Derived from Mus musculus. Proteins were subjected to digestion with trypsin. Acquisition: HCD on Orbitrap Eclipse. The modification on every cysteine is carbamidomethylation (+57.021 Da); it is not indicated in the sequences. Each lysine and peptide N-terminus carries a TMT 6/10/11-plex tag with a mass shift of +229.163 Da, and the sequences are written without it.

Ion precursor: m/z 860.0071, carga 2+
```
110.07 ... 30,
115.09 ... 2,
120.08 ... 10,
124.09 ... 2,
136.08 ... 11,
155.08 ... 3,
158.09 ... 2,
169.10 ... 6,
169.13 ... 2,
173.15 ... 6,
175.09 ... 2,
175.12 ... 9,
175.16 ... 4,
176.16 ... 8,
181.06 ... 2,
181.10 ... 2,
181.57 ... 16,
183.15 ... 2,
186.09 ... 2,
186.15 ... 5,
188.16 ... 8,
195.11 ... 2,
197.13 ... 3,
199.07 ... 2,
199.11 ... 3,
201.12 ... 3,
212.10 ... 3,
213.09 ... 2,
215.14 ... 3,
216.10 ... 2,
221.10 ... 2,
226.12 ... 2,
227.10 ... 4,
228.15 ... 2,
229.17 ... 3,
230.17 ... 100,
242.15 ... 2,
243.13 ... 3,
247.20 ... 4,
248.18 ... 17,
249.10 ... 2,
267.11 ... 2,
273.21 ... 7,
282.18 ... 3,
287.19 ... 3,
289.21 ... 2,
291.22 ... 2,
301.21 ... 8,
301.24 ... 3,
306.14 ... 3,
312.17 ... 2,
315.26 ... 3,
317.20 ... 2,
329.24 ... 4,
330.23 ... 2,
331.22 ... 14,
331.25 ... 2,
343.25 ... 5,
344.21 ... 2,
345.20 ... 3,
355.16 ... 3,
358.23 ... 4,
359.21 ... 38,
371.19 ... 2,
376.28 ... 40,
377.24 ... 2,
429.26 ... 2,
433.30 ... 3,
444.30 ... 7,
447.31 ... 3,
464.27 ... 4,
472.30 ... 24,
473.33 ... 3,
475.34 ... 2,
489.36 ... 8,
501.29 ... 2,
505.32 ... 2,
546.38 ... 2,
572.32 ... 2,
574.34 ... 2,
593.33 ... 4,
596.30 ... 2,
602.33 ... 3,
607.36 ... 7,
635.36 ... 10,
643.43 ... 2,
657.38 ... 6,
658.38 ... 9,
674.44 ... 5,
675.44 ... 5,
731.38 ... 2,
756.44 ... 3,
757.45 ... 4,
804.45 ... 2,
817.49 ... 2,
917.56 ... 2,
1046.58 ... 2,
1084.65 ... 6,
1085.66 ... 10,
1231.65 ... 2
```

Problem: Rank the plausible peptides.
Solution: ELYPALEGQLK
Probability correct: 99%
Alternatives: n/a

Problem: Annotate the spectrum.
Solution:
  136.08 immonium Y
  230.17 cleaved tag
  282.18 internal PAL
  331.22 a1
  359.21 b1
  371.19 internal ALEG
  376.28 y1
  444.30 a2
  472.30 b2
  489.36 y2
  596.30 internal PALEGQ
  607.36 a3
  635.36 b3
  674.44 y4
  1084.65 y8
Probable co-eluting peptide: GAALDVHESEPFSFSQGPLK (3+, m/z 858.79): b2 358.23, b3 429.26, y4 643.43, b5 657.38, b6 756.44